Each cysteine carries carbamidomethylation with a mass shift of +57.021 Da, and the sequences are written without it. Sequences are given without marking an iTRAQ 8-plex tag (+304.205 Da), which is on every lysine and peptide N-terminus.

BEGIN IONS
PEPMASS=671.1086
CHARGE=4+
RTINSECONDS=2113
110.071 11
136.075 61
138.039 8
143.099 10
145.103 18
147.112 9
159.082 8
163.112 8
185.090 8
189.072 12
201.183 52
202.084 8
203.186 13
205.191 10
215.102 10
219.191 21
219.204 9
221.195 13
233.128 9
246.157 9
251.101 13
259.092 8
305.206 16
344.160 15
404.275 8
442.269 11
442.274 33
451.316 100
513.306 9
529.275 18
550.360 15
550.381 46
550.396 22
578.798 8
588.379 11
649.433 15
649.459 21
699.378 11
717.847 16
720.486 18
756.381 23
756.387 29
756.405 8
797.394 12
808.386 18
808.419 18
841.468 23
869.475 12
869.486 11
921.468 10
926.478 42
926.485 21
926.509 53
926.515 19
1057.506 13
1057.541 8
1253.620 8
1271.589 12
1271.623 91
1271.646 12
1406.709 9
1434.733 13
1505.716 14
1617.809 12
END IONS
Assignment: HAADGIGMVDYALASGGAAVVK 0.99
Monoisotopic mass: 2680.4468 Da
Explained intensity: 38%
Cleavages seen: 15 of 21
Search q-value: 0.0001
Assigned peaks:
| m/z | ion |
|---|---|
| 110.071 | immonium H |
| 136.075 | immonium Y |
| 442.269 | b1 |
| 451.316 | y1 |
| 513.306 | b2 |
| 529.275 | b8++ |
| 550.381 | y2 |
| 578.798 | b9++ |
| 649.459 | y3 |
| 699.378 | b4 |
| 717.847 | b11++ |
| 720.486 | y4 |
| 756.387 | b5 |
| 869.475 | b6 |
| 926.509 | b7 |
| 1057.541 | b8 |
| 1253.620 | b10-H2O |
| 1271.646 | b10 |
| 1505.716 | b12 |

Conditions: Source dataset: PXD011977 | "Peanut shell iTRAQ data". The specimen is from Arachis hypogaea. Sample conditions: run type: fraction series; material: shell; extract: high-pH reversed-phase peptide fraction; itraq channels: mixed treatment conditions. The digesting enzyme was trypsin. Instrument = TripleTOF 5600.